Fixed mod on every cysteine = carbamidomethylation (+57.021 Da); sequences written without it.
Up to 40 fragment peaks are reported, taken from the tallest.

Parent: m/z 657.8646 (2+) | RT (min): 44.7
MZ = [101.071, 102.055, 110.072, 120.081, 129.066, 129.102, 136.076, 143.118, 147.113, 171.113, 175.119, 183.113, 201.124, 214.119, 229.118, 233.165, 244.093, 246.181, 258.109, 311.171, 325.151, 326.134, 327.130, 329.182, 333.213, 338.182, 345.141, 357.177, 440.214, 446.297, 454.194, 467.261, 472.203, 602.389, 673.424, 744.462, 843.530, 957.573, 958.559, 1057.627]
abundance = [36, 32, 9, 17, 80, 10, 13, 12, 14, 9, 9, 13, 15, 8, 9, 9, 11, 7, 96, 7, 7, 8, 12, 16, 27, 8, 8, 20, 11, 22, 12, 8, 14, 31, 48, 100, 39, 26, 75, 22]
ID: GAEVN[+0.9840]VAAGVLSVK 99%
Modified residues: deamidation on N5
Monoisotopic mass: 1313.7191 Da
Mass error: -3.4 ppm
Bonds covered: 11 of 13
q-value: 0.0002
From protein: Large ribosomal subunit protein uL6 (rplF, Q0K634)
Protein positions: 14-27
Protein's organism: Cupriavidus necator
Order not fixed by the main ion series: G1-A2, G9-V10
Fragment matches:
* 101.071 = a2
* 102.055 = imm E
* 129.066 = b2
* 129.102 = y1-H2O
* 143.118 = int(VA-CO)
* 147.113 = y1
* 171.113 = int(VA)
* 183.113 = int(LS-H2O)
* 201.124 = int(LS)
* 229.118 = int(EV)
* 246.181 = y2
* 258.109 = b3
* 329.182 = a4
* 333.213 = y3
* 357.177 = b4
* 446.297 = y4
* 454.194 = b5-H2O
* 472.203 = b5
* 602.389 = y6
* 673.424 = y7
* 744.462 = y8
* 843.530 = y9
* 958.559 = y10
* 1057.627 = y11

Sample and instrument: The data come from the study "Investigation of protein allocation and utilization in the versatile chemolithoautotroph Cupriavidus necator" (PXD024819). Sample species: Cupriavidus necator H16. The sample: strain: H16 (DSM 428); genome: GCA_000009285.2; material: whole cells; setting: chemostat steady state; medium: minimal medium, ammonium limitation (fructose carbon source); dilution rate: 0.20 per hour. The protease here was trypsin. MS2 spectra: HCD, acquired on Q Exactive HF.